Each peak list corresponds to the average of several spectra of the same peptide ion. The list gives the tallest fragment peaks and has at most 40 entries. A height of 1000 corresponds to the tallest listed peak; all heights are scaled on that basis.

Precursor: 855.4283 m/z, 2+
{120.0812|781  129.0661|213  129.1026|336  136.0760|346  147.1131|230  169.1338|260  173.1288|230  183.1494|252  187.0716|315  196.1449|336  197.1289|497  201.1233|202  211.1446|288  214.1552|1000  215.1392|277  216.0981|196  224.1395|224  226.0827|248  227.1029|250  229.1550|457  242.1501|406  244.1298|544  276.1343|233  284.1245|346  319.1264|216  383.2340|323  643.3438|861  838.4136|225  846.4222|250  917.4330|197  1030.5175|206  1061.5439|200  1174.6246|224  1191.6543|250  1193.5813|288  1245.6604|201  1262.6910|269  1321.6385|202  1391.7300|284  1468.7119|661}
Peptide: QIFQYLRELAENEG 99%
Formula: C76H116N20O25
Taxon: Escherichia coli
Order not fixed by the main ion series: Q1-I2, R7-L9, N12-G14
Peak assignments:
{120.0812|781(Imm-F)  129.0661|213(?)  129.1026|336(?)  136.0760|346(Imm-Y)  147.1131|230(?)  169.1338|260(?)  173.1288|230(?)  183.1494|252(?)  187.0716|315(y2-H2O)  196.1449|336(?)  197.1289|497(?)  201.1233|202(?)  211.1446|288(?)  214.1552|1000(a2)  215.1392|277(?)  216.0981|196(?)  224.1395|224(b2-H2O)  226.0827|248(?)  227.1029|250(?)  229.1550|457(?)  242.1501|406(b2)  244.1298|544(?)  276.1343|233(internal FQ)  284.1245|346(?)  319.1264|216(y3)  383.2340|323(?)  643.3438|861(?)  838.4136|225(?)  846.4222|250(parent-H2O++)  917.4330|197(y8)  1030.5175|206(y9)  1061.5439|200(b8-NH3)  1174.6246|224(b9-NH3)  1191.6543|250(b9)  1193.5813|288(y10)  1245.6604|201(b10-NH3)  1262.6910|269(b10)  1321.6385|202(y11)  1391.7300|284(b11)  1468.7119|661(y12)}

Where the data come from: Origin (species): Escherichia coli. Fragmentation: HCD.